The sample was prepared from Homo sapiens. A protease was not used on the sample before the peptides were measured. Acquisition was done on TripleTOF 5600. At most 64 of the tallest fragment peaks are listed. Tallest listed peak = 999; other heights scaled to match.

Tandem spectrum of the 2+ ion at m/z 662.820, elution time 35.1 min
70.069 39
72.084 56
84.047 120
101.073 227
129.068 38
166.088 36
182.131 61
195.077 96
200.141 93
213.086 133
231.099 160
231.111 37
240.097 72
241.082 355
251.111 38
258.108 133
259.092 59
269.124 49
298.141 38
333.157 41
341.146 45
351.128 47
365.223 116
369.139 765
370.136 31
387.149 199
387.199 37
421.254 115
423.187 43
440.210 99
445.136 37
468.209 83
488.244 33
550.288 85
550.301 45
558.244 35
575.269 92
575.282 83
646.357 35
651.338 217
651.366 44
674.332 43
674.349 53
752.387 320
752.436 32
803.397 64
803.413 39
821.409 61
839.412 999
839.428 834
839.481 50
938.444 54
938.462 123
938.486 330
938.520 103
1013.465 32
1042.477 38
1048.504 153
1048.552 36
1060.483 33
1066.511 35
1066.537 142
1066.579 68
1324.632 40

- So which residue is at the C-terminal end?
  It is phenylalanine (F).

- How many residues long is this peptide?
  11 residues.

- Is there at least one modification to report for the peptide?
  No modifications to list.

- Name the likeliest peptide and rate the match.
  EEQVSTTERVF
Match confidence: confident, 99%

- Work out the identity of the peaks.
  y1 +F	166.088
y3 +RV	421.254
y4 +E	550.301
y5 +T	651.338
y6 +T	752.387
y7 +S	839.428
y8 +V	938.486
y9 +Q	1066.537
b2 +EE	259.092
b3 +Q	387.149
b9	1060.483
y7-H2O	821.409
y9-H2O	1048.552
b2-H2O	241.082
b3-H2O	369.139
b4-H2O	468.209
b9-H2O	1042.477
a2	231.099
prec	1324.632
int. EQ-H2O	240.097
int. EQ	258.108
int. TER	387.199
int. TTER	488.244

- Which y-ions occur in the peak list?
  y1, y3, y4, y5, y6, y7, y8 and y9.